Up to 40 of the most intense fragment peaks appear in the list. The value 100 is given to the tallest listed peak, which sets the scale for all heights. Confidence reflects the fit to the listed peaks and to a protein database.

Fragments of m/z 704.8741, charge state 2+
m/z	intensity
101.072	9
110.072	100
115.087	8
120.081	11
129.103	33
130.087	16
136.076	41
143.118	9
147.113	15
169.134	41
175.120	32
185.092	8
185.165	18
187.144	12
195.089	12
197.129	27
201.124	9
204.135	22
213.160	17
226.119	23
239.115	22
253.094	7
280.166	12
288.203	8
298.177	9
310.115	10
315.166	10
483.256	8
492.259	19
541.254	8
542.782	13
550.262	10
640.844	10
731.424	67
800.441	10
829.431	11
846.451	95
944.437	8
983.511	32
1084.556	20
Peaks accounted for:
175.120,y1
288.203,y2
731.424,y6
846.451,y7
983.511,y8
492.259,y8(2+)
1084.556,y9
542.782,y9(2+)
640.844,y11(2+)
226.119,b3
829.431,y7-17
101.072,a2
169.134,internal-PV-28
197.129,internal-PV
201.124,internal-VT
239.115,internal-TH
253.094,internal-HN(deam)
280.166,internal-PVT-18
298.177,internal-PVT
310.115,internal-HN(deam)G
550.262,internal-PVTHN(deam)
110.072,imm. H
Peptide: GAPVTHN(deam)GC(cam)LLLR 99%
Modifications: deamidation on N7 and carbamidomethylation on C9 | Elemental formula: C60H101N19O18S | Calculated monoisotopic mass: 1407.7293 Da | Intensity explained: 69% | Cleavages seen: 8 of 12 | Protein match: Ras-interacting protein 1 (RASIP1, Q5U651) | Residues the ladder does not order: G1-A2, G8-L11

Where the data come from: Sample origin: Homo sapiens. Systematic proteome study of primary human endothelial cells and fibroblasts activated with interleukin 1-beta, fractionated into secreted, cytoplasmic and nuclear proteins to define cell type-specific inflammatory signatures. This dataset holds the nuclear protein fraction of stimulated endothelial cells (HUVEC). Protein cleavage by trypsin. MS/MS fragmentation: HCD.